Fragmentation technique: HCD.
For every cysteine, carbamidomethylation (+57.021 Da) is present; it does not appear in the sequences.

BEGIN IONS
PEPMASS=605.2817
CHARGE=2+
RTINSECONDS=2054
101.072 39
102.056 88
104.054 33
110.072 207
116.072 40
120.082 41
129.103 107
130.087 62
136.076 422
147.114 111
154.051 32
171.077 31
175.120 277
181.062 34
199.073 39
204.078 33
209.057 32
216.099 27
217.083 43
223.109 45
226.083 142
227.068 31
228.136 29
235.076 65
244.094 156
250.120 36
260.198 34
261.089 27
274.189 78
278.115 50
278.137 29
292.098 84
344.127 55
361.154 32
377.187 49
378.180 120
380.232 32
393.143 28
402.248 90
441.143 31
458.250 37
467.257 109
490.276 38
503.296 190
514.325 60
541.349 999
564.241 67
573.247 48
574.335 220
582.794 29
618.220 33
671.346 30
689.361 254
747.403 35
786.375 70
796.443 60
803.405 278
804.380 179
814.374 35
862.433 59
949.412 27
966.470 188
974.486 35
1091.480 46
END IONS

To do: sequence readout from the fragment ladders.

In neutral form, the 2+ precursor at m/z 605.2817 has a mass of 1208.549 Da.

The y ions, taken from the C-terminus, build up from water plus a proton (19.018):
y1 175.120: +156.102 = R
y2 274.189: +99.069 = V
y3 402.248: +128.059 = Q
y4 503.296: +101.048 = T
y5 574.335: +71.039 = A
y6 689.361: +115.026 = D
y7 803.405: +114.044 = N
y8 966.470: +163.065 = Y
Step from the last y ion to MH+: 243.09 = a gap (could be D + Q, or E + N, or G + W, in either order)

Partial sequence: [243.09 Da]YNDATQVR.

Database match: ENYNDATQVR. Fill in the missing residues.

Gap 243.09 -> EN (243.086)
The peptide's calculated mass is 1208.542 Da.

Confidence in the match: very high
Fragment matches: 101.072 imm(Q) | 102.056 a1 | 136.076 imm(Y) | 175.120 y1 | 216.099 a2 | 226.083 b2-H2O | 227.068 b2-NH3 | 228.136 internal-QV | 244.094 b2 | 250.120 internal-NY-CO | 274.189 y2 | 278.115 internal-NY | 393.143 internal-YND | 402.248 y3 | 503.296 y4 | 574.335 y5 | 618.220 b5-H2O | 671.346 y6-H2O | 689.361 y6 | 786.375 y7-NH3 | 803.405 y7 | 966.470 y8